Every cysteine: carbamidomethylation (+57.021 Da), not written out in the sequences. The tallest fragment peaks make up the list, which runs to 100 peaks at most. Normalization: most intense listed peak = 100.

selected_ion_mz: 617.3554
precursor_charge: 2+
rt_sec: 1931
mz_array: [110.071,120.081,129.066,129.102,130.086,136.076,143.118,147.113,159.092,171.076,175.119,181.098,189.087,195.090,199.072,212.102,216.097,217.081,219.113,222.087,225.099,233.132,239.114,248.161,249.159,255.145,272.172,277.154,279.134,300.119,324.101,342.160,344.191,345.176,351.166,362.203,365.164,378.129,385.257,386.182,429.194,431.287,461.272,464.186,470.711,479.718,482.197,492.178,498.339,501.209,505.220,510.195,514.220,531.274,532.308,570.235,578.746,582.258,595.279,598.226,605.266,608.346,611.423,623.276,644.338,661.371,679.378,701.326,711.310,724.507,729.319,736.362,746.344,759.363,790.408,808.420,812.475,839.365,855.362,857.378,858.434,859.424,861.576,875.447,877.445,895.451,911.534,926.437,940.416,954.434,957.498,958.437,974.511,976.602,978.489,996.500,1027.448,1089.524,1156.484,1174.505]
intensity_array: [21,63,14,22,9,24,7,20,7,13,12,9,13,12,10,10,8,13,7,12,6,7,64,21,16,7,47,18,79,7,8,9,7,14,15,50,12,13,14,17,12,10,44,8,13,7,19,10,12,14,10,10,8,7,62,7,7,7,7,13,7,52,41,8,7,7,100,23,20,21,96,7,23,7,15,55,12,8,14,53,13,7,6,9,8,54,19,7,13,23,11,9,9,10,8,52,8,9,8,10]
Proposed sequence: EQDHILIIPR [90%]
Modified residues: none
Formula: C55H92N16O16
Monoisotopic mass: 1232.6877 Da
Bond coverage: 8 of 9
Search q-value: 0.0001
Measured neutral mass: 1232.696 Da
Order not shown by the fragments: E1-Q2
Peak annotations: immonium H at 110.07; y1 at 175.12; y2-17 at 255.15; y2 at 272.17; y3 at 385.26; y7(2+) at 431.29; a4 at 482.20; y4 at 498.34; b4 at 510.20; a5 at 595.28; b5-18 at 605.27; p-18(2+) at 608.35; y5 at 611.42; b5 at 623.28; y6 at 724.51; b6 at 736.36; y8 at 976.60
Another precursor seems to contribute: THFDDLQTSEFAVNTK, charge 3, m/z 618.29; its peaks: y1 at 147.11; b2 at 239.11; y2 at 248.16; y3 at 362.20; b3 at 386.18; y4 at 461.27; b4 at 501.21; y5 at 532.31; y6 at 679.38; b6 at 729.32; y7 at 808.42; b7 at 857.38; y8 at 895.45; y9 at 996.50; b10 at 1174.51

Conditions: The sample was sourced from Scophthalmus maximus. Recorded for this sample: material: liver lipid droplets; time: 48 hours post-injection; treatment: PBS injection (control). Peptides were produced with trypsin as the protease. Peptides were fragmented with HCD and the spectra were recorded on Q Exactive HF.